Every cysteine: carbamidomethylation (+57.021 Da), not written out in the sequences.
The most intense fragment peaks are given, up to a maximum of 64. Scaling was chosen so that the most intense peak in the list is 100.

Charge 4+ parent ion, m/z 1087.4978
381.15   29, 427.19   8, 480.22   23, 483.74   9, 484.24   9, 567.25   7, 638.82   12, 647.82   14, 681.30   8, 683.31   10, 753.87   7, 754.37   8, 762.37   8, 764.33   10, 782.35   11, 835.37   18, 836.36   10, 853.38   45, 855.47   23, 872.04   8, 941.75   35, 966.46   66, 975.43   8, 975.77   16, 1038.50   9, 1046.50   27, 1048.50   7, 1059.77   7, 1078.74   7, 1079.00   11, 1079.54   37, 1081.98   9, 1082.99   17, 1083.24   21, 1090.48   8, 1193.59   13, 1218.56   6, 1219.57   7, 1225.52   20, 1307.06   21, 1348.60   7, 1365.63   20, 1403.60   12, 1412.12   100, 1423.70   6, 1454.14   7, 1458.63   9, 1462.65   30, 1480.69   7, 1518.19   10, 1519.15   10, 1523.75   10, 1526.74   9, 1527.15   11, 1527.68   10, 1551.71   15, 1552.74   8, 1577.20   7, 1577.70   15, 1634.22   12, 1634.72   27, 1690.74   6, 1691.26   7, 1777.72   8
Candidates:
- DHQVSNTALLNTQTPIYGTEHNSENTDFGDSGRLYYCK as its M+1 isotope (0.90)
Modified residues: only the fixed ones; Calculated monoisotopic mass: 4344.9618 Da; Cleavages seen: 18 of 37; Precursor neutral mass: 4345.962 Da (M+1 peak); Stretches of unproven order: D1-Q3, P15-I16, G18-E20, H21-D27, G29-D30, S31-K38
What each peak is:
381.15   29 <b3+>, 427.19   8 <b8++>, 480.22   23 <b4+>, 483.74   9 <b9++>, 484.24   9 <b9++ 13C>, 567.25   7 <b5+>, 638.82   12 <b12-H2O++>, 647.82   14 <b12++>, 681.30   8 <b6+>, 683.31   10 <y11++>, 753.87   7 <b14-NH3++>, 754.37   8 <?>, 762.37   8 <b14++>, 764.33   10 <b7-H2O+>, 782.35   11 <b7+>, 835.37   18 <b8-H2O+>, 836.36   10 <b8-NH3+>, 853.38   45 <b8+>, 855.47   23 <?>, 872.04   8 <?>, 941.75   35 <y24+++>, 966.46   66 <b9+>, 975.43   8 <y25+++>, 975.77   16 <y25+++ 13C>, 1038.50   9 <?>, 1046.50   27 <y8+>, 1048.50   7 <?>, 1059.77   7 <?>, 1078.74   7 <?>, 1079.00   11 <?>, 1079.54   37 <b10+>, 1081.98   9 <y18++>, 1082.99   17 <prec-NH3++++>, 1083.24   21 <prec-NH3++++ 13C>, 1090.48   8 <?>, 1193.59   13 <b11+>, 1218.56   6 <y10+>, 1219.57   7 <y10+ 13C>, 1225.52   20 <y21++>, 1307.06   21 <y22++>, 1348.60   7 <y11-NH3+>, 1365.63   20 <y11+>, 1403.60   12 <y24-NH3++>, 1412.12   100 <y24++>, 1423.70   6 <?>, 1454.14   7 <y25-NH3++>, 1458.63   9 <?>, 1462.65   30 <y25++>, 1480.69   7 <?>, 1518.19   10 <?>, 1519.15   10 <?>, 1523.75   10 <b14+>, 1526.74   9 <?>, 1527.15   11 <?>, 1527.68   10 <?>, 1551.71   15 <?>, 1552.74   8 <?>, 1577.20   7 <y27++>, 1577.70   15 <y27++ 13C>, 1634.22   12 <y28++>, 1634.72   27 <y28++ 13C>, 1690.74   6 <?>, 1691.26   7 <?>, 1777.72   8 <?>

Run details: The sample under study is from Homo sapiens. Cleavage enzyme: trypsin. Fragmentation type: HCD.